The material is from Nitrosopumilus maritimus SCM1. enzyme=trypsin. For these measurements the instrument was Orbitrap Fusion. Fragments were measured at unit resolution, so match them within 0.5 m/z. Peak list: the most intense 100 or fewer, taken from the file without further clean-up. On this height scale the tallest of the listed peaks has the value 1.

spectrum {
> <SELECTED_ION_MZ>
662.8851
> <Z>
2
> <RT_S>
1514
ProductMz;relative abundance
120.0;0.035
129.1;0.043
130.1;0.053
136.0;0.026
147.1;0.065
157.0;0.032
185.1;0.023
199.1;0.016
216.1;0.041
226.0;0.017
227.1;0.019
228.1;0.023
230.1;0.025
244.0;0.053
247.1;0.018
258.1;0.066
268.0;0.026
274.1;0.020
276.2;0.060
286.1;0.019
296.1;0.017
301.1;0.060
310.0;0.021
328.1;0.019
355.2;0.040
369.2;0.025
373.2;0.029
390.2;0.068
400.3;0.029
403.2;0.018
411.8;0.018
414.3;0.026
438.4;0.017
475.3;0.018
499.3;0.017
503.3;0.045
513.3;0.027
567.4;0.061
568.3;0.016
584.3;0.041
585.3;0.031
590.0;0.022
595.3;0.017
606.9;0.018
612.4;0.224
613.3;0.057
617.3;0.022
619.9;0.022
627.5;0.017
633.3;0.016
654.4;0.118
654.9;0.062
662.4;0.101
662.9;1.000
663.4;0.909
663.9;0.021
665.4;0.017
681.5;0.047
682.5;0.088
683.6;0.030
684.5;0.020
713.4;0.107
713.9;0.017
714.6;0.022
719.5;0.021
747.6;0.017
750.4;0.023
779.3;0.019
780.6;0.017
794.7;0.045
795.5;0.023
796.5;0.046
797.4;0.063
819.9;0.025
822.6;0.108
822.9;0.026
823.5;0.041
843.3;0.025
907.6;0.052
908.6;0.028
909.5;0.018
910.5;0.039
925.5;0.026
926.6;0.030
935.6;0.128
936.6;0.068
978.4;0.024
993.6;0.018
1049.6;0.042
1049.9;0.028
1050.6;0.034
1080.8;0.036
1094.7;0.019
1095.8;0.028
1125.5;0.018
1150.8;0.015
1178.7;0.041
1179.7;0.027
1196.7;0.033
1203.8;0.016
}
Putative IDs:
* RQDLVPLLNEK: 99%
Mods: none | Molecular formula: C58H101N17O18 | Share of listed intensity explained: 23% | Backbone bonds with an ion: 7 of 10 | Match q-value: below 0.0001 | Protein match: Uncharacterized protein (Nmar_1059, A9A4H7) | Protein positions: 38-48 | Organism: Nitrosopumilus maritimus
Peak assignments: 130.1 (y1-NH3); 147.1 (y1); 276.2 (y2); 373.2 (y3-NH3); 390.2 (y3); 400.3 (b3); 411.8 (b7++); 503.3 (y4); 513.3 (b4); 595.3 (b5-NH3); 612.4 (b5); 613.3 (b5 iso1); 681.5 (a6); 713.4 (y6); 822.6 (b7); 925.5 (y8); 935.6 (b8); 936.6 (b8 iso1); 1049.6 (b9); 1178.7 (b10); 1179.7 (b10 iso1)